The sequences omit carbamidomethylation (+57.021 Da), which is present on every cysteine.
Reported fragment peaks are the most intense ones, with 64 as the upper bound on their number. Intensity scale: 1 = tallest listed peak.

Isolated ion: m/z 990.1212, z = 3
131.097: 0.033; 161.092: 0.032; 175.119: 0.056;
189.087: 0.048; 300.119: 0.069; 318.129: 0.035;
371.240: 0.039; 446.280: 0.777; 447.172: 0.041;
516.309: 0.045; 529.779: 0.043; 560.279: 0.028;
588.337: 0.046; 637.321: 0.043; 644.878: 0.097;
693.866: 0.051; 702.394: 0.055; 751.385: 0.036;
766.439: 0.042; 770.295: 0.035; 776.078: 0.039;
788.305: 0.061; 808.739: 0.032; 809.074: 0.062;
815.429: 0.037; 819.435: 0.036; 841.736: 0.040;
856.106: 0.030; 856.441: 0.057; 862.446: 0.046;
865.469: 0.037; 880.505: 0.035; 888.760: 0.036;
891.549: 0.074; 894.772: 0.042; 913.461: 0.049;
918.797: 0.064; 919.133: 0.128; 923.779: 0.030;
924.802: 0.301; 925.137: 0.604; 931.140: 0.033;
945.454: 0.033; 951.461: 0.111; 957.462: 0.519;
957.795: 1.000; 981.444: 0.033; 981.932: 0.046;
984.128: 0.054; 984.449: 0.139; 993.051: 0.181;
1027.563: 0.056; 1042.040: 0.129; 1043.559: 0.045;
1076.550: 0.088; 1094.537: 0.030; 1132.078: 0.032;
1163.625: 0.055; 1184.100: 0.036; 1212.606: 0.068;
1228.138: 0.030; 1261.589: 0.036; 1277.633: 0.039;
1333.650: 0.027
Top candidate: TSEEGSQS[Phospho]PEQVKDLGSAS[Phospho]PPVARPVR, 0.95
Theoretical neutral mass: 2967.3376 Da
Precursor mass error: +1.4 ppm
Precursor neutral mass: 2967.342 Da
Residues whose order the peaks leave open: T1-S2, G5-S8, P9-V12, G16-A18, P20-R24, P25-V26
Fragment assignments:
| m/z | ion |
|---|---|
| 957.795 | parent-H3PO4 3+ M+1 |
| 446.280 | y8 2+ |
| 957.462 | parent-H3PO4 3+ |
| 993.051 | y19-H3PO4 2+ |
| 984.449 | parent-NH3 3+ |
| 1042.040 | y19 2+ |
| 644.878 | y13-H3PO4 2+ |
| 1076.550 | y20-H3PO4 2+ |
| 891.549 | y8 |
| 300.119 | b3-H2O |
| 1212.606 | y23-H3PO4 2+ |
| 788.305 | b8-H3PO4 |
| 856.441 | y16-NH3 2+ |
| 175.119 | y1 |
| 702.394 | y14-H3PO4 2+ |
| 693.866 | y13 2+ |
| 189.087 | b2 |
| 588.337 | y12-H3PO4 2+ |
| 516.309 | y10-H3PO4 2+ |
| 637.321 | y12 2+ |
| 529.779 | y9 2+ |
| 766.439 | y15-H3PO4 2+ |
| 447.172 | b4 |
| 371.240 | y3 |
| 815.429 | y15 2+ |
| 751.385 | y14 2+ |
| 1184.100 | y22-H3PO4 2+ |
| 1261.589 | y23 2+ |
| 318.129 | b3 |
| 161.092 | a2 |

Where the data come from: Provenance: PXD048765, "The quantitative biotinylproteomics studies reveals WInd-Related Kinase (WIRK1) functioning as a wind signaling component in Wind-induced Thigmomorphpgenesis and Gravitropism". Sample from Arabidopsis thaliana. The sample: material: aerial parts; treatment: wind 4 m/s for 5 min; genotype: MKK1-TurboID transgenic. Tandem mass spectra were obtained on Orbitrap Fusion Lumos.